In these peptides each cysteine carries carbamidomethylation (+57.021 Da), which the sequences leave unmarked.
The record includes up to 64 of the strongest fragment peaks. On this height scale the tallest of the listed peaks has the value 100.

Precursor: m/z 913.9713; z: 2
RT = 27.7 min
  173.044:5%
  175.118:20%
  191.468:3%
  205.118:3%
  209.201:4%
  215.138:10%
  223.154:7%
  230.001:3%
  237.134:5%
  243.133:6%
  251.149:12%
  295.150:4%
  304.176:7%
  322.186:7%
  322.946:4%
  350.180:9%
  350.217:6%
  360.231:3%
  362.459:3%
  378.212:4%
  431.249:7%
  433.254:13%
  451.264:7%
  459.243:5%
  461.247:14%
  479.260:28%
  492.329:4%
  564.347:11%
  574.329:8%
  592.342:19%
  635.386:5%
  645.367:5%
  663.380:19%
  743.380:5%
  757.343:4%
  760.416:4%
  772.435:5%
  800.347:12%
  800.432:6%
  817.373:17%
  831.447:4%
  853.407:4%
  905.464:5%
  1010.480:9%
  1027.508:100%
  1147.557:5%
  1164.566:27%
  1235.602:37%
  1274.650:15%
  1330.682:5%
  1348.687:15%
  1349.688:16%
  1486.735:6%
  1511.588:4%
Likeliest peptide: ELVHLAHPLPCTFHR
Est. probability: 99%
Modifications: only the fixed ones; Formula: C83H127N25O20S; Calculated monoisotopic mass: 1825.9410 Da; Explained intensity: 78%; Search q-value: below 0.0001; Observed mass: 1825.928 Da
Assigned peaks:
  173.044:5% (unassigned)
  175.118:20% (y1)
  191.468:3% (unassigned)
  205.118:3% (unassigned)
  209.201:4% (unassigned)
  215.138:10% (a2)
  223.154:7% (int. HL-CO)
  230.001:3% (unassigned)
  237.134:5% (int. VH)
  243.133:6% (b2)
  251.149:12% (int. HL)
  295.150:4% (y2-NH3)
  304.176:7% (unassigned)
  322.186:7% (int. HLA)
  322.946:4% (unassigned)
  350.180:9% (unassigned)
  350.217:6% (int. LVH)
  360.231:3% (unassigned)
  362.459:3% (unassigned)
  378.212:4% (unassigned)
  431.249:7% (unassigned)
  433.254:13% (unassigned)
  451.264:7% (a4)
  459.243:5% (y3)
  461.247:14% (b4-H2O)
  479.260:28% (b4)
  492.329:4% (unassigned)
  564.347:11% (a5)
  574.329:8% (b5-H2O)
  592.342:19% (b5)
  635.386:5% (a6)
  645.367:5% (b6-H2O)
  663.380:19% (b6)
  743.380:5% (y12^2+)
  757.343:4% (unassigned)
  760.416:4% (unassigned)
  772.435:5% (unassigned)
  800.347:12% (y6-NH3)
  800.432:6% (b7)
  817.373:17% (y6)
  831.447:4% (unassigned)
  853.407:4% (unassigned)
  905.464:5% (p-NH3^2+)
  1010.480:9% (y8-NH3)
  1027.508:100% (y8)
  1147.557:5% (unassigned)
  1164.566:27% (y9)
  1235.602:37% (y10)
  1274.650:15% (unassigned)
  1330.682:5% (y11-H2O)
  1348.687:15% (y11)
  1349.688:16% (y11 isotope)
  1486.735:6% (unassigned)
  1511.588:4% (unassigned)

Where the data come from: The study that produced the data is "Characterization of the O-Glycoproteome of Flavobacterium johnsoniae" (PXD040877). The analysed material came from Flavobacterium johnsoniae UW101. The sample: strain: UW101; material: soluble fraction; extract: SDS-PAGE gel bands, trypsin digest. Proteins were cut into peptides with trypsin. For these measurements the instrument was Orbitrap Fusion Lumos.